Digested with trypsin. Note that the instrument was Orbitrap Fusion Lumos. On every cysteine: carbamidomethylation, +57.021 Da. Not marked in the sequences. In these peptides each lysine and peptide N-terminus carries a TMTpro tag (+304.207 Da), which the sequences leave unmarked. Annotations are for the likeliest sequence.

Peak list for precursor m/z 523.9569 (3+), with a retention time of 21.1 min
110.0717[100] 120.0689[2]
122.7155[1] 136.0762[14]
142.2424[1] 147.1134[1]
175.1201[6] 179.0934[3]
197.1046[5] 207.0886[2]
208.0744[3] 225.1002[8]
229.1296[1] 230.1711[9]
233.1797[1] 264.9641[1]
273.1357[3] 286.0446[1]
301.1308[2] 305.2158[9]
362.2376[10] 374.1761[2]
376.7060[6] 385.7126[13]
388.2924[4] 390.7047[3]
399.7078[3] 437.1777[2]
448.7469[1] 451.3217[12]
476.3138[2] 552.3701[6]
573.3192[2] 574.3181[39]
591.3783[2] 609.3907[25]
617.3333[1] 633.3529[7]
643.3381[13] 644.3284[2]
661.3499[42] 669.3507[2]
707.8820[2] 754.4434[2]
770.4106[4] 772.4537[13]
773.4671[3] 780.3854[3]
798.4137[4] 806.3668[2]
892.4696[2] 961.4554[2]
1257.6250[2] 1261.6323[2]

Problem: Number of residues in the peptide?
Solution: Number of residues: 9.

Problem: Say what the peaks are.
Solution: 451.3217 is y1 +K | 552.3701 is y2 +T | 609.3907 is y3 +G | 772.4537 is y4 +Y | 362.2376 is b1 +G | 574.3181 is b3 +PD | 661.3499 is b4 +S | 798.4137 is b5 +H | 399.7078 is b5++ | 591.3783 is y3-H2O | 754.4434 is y4-H2O | 643.3381 is b4-H2O | 390.7047 is b5-H2O++ | 633.3529 is a4 | 770.4106 is a5 | 197.1046 is SH-CO internal | 207.0886 is SH-H2O internal | 225.1002 is SH internal | 273.1357 is HY-CO internal | 301.1308 is HY internal | 437.1777 is PDSH internal | 110.0717 is H immonium | 136.0762 is Y immonium | 305.2158 is whole tag

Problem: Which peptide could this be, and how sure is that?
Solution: GPDSHYGTK, probability 0.99